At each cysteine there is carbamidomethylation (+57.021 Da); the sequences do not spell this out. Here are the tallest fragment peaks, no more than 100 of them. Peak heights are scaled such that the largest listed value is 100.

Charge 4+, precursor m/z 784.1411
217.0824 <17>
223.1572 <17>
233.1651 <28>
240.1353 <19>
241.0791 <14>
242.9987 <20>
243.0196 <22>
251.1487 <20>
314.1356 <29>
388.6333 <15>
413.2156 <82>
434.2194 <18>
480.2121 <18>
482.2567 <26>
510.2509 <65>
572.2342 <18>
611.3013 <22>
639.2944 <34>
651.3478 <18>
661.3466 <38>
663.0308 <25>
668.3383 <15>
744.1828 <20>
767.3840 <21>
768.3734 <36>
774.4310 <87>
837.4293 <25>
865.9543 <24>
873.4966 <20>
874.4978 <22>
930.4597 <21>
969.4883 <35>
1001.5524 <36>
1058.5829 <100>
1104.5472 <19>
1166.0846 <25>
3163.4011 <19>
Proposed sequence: none found

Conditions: This one is from Homo sapiens. Sample conditions: material: prostate tissue; clinical group: benign prostatic hyperplasia. Digestion enzyme: trypsin. Instrument: Q Exactive, HCD.